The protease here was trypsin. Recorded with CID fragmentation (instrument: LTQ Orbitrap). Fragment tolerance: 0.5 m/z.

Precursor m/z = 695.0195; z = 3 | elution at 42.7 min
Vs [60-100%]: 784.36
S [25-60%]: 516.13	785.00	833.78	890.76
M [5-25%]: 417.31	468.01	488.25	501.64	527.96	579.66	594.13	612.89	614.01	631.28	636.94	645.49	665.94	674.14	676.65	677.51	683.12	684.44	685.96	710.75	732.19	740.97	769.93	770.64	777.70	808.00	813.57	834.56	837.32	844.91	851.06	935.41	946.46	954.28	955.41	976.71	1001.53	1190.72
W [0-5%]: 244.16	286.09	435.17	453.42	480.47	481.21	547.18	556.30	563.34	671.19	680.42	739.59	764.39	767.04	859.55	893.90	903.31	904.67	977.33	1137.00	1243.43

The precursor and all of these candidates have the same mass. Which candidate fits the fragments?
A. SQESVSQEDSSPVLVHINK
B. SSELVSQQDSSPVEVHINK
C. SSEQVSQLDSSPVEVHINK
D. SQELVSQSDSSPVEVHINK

B: SSELVSQQDSSPVEVHINK. Matching the b and y ions to the spectrum gives 1 for A, 13 for B, 7 for C and 6 for D.

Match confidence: near certain
Annotated peaks: {"244.16": "y2-NH3", "286.09": "b3-H2O", "417.31": "b4", "516.13": "b5", "612.89": "y11^2", "676.65": "y12^2", "739.59": "y6", "740.97": "y13^2", "784.36": "y14^2", "833.78": "y15^2", "859.55": "b8", "890.76": "y16^2", "935.41": "y8", "955.41": "y17^2"}